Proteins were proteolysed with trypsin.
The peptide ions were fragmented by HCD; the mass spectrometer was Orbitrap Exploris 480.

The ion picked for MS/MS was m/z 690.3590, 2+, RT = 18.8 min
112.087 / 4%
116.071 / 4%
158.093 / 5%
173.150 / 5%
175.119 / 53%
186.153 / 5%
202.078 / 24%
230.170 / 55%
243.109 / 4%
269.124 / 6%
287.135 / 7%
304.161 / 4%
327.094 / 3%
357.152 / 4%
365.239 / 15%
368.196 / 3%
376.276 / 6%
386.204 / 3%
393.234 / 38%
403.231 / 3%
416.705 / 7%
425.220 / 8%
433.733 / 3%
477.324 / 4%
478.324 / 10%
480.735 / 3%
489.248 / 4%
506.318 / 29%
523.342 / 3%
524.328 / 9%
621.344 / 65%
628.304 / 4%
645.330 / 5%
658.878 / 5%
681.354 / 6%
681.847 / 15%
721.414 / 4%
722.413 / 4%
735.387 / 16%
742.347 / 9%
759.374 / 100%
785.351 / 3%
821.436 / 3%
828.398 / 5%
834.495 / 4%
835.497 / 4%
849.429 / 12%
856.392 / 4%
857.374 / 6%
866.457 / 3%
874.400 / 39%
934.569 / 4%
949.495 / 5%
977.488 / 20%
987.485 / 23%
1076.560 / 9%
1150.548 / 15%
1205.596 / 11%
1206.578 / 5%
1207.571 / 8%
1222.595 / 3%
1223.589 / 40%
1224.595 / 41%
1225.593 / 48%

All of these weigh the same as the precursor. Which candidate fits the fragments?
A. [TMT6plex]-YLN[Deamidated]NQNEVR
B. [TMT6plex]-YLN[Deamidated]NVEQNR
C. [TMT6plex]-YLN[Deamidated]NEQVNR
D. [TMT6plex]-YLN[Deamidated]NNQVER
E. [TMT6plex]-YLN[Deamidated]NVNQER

Choose D, [TMT6plex]-YLN[Deamidated]NNQVER.

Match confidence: almost certain
Explained peaks: y6 (759.374), b3 (621.344), intact tag (230.170), y1 (175.119), y7 (874.400), b1 (393.234), b2 (506.318), y8 (987.485), b6 (977.488), b4 (735.387), precursor-NH3(2+) (681.847), a1 (365.239), b5 (849.429), b8 (1205.596), a2 (478.324), y6-NH3 (742.347), b7 (1076.560), y2-NH3 (287.135), y7-NH3 (857.374), precursor-H2O(2+) (681.354), y5 (645.330), y1-NH3 (158.093), a6 (949.495), y5-NH3 (628.304), imm R-NH3 (112.087), y7-H2O (856.392), y2 (304.161), internal NNQ (357.152), internal NQ (243.109), y3 (403.231), y3-NH3 (386.204), a5 (821.436)